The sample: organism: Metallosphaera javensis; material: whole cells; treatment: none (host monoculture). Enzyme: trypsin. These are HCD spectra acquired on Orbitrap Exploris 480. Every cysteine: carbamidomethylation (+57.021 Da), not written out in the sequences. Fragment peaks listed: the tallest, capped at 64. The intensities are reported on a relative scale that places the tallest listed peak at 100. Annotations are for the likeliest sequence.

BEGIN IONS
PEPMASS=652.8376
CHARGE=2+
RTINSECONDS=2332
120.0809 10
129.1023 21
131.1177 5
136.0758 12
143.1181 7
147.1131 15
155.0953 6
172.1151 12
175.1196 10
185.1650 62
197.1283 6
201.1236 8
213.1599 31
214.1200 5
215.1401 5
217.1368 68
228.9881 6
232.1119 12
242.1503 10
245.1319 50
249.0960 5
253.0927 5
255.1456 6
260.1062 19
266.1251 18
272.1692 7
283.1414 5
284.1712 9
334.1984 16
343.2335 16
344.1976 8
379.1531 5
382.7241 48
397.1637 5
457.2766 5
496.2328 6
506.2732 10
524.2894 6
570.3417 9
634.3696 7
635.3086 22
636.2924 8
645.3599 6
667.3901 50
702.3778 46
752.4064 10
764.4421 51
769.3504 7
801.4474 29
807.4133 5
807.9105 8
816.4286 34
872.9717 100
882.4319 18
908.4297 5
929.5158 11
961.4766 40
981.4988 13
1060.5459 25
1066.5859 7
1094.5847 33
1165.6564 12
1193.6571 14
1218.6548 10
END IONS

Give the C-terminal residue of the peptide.
The residue is lysine (K).

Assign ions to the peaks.
129.1023 [y1-H2O], 147.1131 [y1], 217.1368 [a2], 245.1319 [b2], 343.2335 [y3], 344.1976 [b3], 457.2766 [y4], 645.3599 [y6], 702.3778 [y7], 801.4474 [y8], 961.4766 [y9], 1060.5459 [y10]

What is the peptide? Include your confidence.
MLVCVGSTNPVK (very strong)
Looks chimeric with: VIIQERPEEVPPGQIPR [z=3] - 175.1196 [y1], 213.1599 [b2], 272.1692 [y2], 667.3901 [y6], 764.4421 [y7], 1094.5847 [b9], 1193.6571 [b10], 1218.6548 [y11]